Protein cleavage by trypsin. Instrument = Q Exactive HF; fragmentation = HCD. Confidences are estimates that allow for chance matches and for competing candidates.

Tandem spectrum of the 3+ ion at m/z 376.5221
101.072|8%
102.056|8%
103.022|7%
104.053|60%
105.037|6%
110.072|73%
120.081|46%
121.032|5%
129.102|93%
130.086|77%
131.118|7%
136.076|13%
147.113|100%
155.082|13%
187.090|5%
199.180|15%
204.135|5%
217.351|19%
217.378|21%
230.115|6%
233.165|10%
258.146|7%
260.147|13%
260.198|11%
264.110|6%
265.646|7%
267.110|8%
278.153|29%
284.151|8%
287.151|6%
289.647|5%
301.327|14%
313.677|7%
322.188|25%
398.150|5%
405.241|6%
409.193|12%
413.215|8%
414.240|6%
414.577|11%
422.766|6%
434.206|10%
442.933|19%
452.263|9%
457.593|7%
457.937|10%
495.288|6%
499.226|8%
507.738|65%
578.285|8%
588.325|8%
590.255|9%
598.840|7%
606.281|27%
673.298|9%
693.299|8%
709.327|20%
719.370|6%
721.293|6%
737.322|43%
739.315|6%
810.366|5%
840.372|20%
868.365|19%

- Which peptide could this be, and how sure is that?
  - LFRNGMMMK: 99%

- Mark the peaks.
  104.053 is immonium M, 120.081 is immonium F, 129.102 is y1-18, 130.086 is y1-17, 147.113 is y1, 233.165 is a2, 278.153 is y2, 409.193 is y3, 434.206 is y7^2, 499.226 is y8-17^2, 507.738 is y8^2, 588.325 is b5, 719.370 is b6

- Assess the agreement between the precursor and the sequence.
  Computed m/z 376.5223, giving -0.4 ppm error.

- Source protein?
  Endoplasmic reticulum resident protein 44 (Erp44, Q9D1Q6), residues 112 to 120.